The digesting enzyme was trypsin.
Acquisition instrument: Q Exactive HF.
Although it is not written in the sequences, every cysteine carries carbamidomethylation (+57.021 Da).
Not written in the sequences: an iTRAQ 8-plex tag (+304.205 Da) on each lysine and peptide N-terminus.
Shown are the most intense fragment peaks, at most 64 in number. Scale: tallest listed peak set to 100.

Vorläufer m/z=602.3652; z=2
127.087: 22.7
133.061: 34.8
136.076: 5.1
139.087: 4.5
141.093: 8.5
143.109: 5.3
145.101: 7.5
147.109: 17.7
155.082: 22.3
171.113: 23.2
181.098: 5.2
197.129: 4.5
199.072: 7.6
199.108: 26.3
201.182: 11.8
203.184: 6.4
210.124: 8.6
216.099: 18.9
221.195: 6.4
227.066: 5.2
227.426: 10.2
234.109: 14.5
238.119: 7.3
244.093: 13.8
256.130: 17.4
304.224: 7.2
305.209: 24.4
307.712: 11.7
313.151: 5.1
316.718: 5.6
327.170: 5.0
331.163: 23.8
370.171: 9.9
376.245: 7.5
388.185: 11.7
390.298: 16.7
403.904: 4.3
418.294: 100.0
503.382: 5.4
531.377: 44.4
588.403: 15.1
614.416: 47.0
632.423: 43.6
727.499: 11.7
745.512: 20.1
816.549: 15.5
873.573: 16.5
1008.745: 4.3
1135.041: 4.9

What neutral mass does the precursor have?
1202.716 Da, i.e. (m/z − 1.00728) × 2.

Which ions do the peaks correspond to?
133.06 (y1) | 234.11 (y2) | 331.16 (y3) | 388.19 (y4) | 418.29 (b1) | 531.38 (b2) | 632.42 (b3) | 745.51 (b4) | 816.55 (b5) | 873.57 (b6) | 216.10 (y2-H2O) | 313.15 (y3-H2O) | 370.17 (y4-H2O) | 614.42 (b3-H2O) | 727.50 (b4-H2O) | 390.30 (a1) | 503.38 (a2) | 127.09 (internal-GP-CO) | 155.08 (internal-GP) | 171.11 (internal-PT-CO) | 181.10 (internal-PT-H2O) | 199.11 (internal-PT) | 238.12 (internal-GPT-H2O) | 256.13 (internal-GPT)

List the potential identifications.
IITLAGPTN
Confidence: very high, 99%

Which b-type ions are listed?
b1, b2, b3, b4, b5 and b6.

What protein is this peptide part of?
K Homology domain-containing protein (A0A8C2R9E9), residues 58 to 66; number of other genes with the same peptide: 4.